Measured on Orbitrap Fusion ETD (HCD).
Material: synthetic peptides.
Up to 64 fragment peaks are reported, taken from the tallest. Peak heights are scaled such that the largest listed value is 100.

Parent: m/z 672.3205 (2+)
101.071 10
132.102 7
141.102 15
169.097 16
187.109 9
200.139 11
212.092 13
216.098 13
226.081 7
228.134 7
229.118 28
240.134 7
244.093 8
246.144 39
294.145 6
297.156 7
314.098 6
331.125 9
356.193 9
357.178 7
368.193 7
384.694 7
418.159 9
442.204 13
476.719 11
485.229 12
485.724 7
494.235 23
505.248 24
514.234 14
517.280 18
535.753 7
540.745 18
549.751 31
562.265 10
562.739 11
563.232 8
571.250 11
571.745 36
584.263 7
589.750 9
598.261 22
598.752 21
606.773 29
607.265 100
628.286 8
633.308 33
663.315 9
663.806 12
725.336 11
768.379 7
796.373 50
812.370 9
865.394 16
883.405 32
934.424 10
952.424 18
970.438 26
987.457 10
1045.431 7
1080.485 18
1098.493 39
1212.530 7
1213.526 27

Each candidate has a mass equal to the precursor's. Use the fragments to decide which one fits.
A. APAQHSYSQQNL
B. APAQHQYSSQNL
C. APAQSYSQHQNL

Option: B; peptide: APAQHQYSSQNL. Matched b and y ions: 12 for A, 16 for B and 11 for C.

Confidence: firm, 99%
Labelled peaks: 132.102 = y1 +L, 246.144 = y2 +N, 169.097 = b2 +AP, 240.134 = b3 +A, 368.193 = b4 +Q, 505.248 = b5 +H, 633.308 = b6 +Q, 796.373 = b7 +Y, 883.405 = b8 +S, 442.204 = b8++, 970.438 = b9 +S, 485.724 = b9++, 1098.493 = b10 +Q, 549.751 = b10++, 1212.530 = b11 +N, 606.773 = b11++, 228.134 = y2-H2O, 229.118 = y2-NH3, 356.193 = y3-H2O, 357.178 = y3-NH3, 628.286 = y11-NH3++, 865.394 = b8-H2O, 952.424 = b9-H2O, 476.719 = b9-H2O++, 1080.485 = b10-H2O, 540.745 = b10-H2O++, 598.261 = b11-NH3++, 141.102 = a2, 768.379 = a7, 663.315 = parent-H2O++, 663.806 = parent-NH3++, 216.098 = internal SQ, 297.156 = internal PAQ, 562.265 = internal PAQHQ, 725.336 = internal PAQHQY, 101.071 = immonium Q